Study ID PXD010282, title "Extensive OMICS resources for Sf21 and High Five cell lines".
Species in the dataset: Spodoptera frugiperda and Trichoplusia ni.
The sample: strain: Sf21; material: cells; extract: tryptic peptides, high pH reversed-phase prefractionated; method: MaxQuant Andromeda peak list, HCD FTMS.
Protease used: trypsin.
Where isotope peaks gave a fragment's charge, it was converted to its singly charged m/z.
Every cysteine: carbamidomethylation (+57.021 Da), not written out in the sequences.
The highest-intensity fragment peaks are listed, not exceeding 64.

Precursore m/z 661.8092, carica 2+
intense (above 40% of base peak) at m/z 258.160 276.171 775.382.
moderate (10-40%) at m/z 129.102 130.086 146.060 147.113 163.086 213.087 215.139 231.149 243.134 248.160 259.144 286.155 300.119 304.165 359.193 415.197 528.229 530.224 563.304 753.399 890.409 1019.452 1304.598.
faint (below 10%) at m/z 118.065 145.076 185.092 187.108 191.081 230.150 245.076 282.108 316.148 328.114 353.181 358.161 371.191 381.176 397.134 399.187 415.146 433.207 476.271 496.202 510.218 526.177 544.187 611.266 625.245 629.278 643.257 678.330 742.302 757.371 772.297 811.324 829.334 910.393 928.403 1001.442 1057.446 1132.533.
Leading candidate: W[Trp->Kynurenin]LEDPDSVETK
Reliability: fairly confident
Formula: C57H87N13O23 | Monoisotopic mass: 1321.6038 Da | Precursor mass error: +0.1 ppm | Matched intensity: 74% | Observed mass: 1321.604 Da
Marked peaks: y1 = 147.113, y2 = 248.160, y4 = 476.271, y5 = 563.304, y6 = 678.330, y7 = 775.382, y8 = 890.409, y9 = 1019.452, y10 = 1132.533, b2 = 304.165, b3 = 433.207, y1-H2O = 129.102, y1-NH3 = 130.086, y2-H2O = 230.150, y3-H2O = 359.193, y7-H2O = 757.371, y9-H2O = 1001.442, b2-H2O = 286.155, b3-H2O = 415.197, b4-H2O = 530.224, b6-H2O = 742.302, b7-H2O = 829.334, b8-H2O = 928.403, b9-H2O = 1057.446, a1 = 163.086, a2 = 276.171, int DP-CO = 185.092, int SV = 187.108, int DP = 213.087, int LE-CO = 215.139, int LE = 243.134, int ED = 245.076, int PDS-H2O = 282.108, int PDS = 300.119, int SVE = 316.148, int DPD = 328.114, int LED = 358.161, int PDSV = 399.187, int DPDS = 415.146, int PDSVE = 528.229, int PDSVET = 629.278